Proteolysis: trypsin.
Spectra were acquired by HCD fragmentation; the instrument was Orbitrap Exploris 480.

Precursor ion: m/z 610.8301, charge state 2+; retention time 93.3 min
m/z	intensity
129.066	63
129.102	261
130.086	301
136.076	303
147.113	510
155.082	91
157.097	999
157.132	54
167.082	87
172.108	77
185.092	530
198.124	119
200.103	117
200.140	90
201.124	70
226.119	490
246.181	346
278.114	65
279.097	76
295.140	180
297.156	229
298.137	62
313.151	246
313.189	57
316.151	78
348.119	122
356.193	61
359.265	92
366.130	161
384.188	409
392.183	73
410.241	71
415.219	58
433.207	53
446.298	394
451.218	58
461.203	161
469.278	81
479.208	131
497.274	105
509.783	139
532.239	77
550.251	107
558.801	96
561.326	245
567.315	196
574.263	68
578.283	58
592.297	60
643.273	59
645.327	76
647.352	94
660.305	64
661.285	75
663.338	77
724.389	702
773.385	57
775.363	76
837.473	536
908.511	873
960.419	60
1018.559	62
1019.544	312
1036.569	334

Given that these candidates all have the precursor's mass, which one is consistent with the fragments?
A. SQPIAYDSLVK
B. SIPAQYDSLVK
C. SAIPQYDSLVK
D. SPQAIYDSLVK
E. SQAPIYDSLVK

Which one? D, SPQAIYDSLVK. Looking at matched b and y ions, we get 11 for A, 10 for B, 9 for C, 15 for D and 11 for E.

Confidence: almost certain, 99%
Peak identities: 129.102 [y1-H2O], 130.086 [y1-NH3], 136.076 [imm Y], 147.113 [y1], 157.097 [a2], 167.082 [b2-H2O], 172.108 [internal QA-CO], 185.092 [b2], 198.124 [internal PQ-CO], 200.103 [internal QA], 201.124 [internal SL], 226.119 [internal PQ], 246.181 [y2], 279.097 [internal YD], 295.140 [b3-H2O], 297.156 [internal PQA], 313.151 [b3], 313.189 [internal QAI], 316.151 [internal DSL], 348.119 [internal YDS-H2O], 356.193 [a4], 359.265 [y3], 366.130 [internal YDS], 384.188 [b4], 392.183 [internal IYD], 410.241 [internal PQAI], 415.219 [internal DSLV], 446.298 [y4], 469.278 [a5], 497.274 [b5], 509.783 [y9-H2O^2], 558.801 [y10-NH3^2], 561.326 [y5], 567.315 [y10^2], 724.389 [y6], 775.363 [b7], 837.473 [y7], 908.511 [y8], 1018.559 [y9-H2O], 1019.544 [y9-NH3], 1036.569 [y9]